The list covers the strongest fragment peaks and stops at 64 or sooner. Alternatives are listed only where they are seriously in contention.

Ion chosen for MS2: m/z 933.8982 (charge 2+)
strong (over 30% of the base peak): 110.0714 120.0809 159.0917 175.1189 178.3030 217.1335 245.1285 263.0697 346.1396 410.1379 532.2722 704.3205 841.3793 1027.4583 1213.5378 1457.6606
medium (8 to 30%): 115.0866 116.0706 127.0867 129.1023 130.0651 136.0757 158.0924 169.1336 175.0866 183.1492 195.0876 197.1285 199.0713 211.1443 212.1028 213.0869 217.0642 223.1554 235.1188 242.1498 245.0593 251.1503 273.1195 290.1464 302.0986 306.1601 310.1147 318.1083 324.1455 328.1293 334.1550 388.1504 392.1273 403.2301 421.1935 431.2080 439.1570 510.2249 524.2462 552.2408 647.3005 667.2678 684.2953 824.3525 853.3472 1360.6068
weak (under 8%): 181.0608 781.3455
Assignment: M[Oxidation]DFPFWWHGDEIDR, 0.99
Formula: C87H111N21O24S
Calculated mass: 1865.7832 Da
Bonds covered: 12 of 13
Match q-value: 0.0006
Observed mass: 1865.782 Da
Peak labels:
- 110.07: immonium H
- 120.08: immonium F
- 158.09: y1-NH3
- 159.09: immonium W
- 175.12: y1
- 195.09: int HG
- 199.07: b2-CH4SO
- 217.13: int FP-CO
- 245.06: b2-H2O
- 245.13: int FP
- 263.07: b2
- 273.12: y2-NH3
- 290.15: y2
- 302.10: int GDE
- 306.16: int FW-CO
- 310.11: int HGD
- 324.15: int WH
- 334.16: int FW
- 346.14: b3-CH4SO
- 392.13: b3-H2O
- 403.23: y3
- 410.14: b3
- 421.19: y7^2
- 431.21: int PFW
- 439.16: int HGDE
- 510.22: int WWH
- 532.27: y4
- 647.30: y5
- 704.32: y6
- 824.35: y7-NH3
- 841.38: y7
- 1027.46: y8
- 1213.54: y9
- 1360.61: y10
- 1457.66: y11

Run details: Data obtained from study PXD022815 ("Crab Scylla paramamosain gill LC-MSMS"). This sample is of Scylla paramamosain origin. The digesting enzyme was trypsin. Acquired on Orbitrap Fusion Lumos with HCD.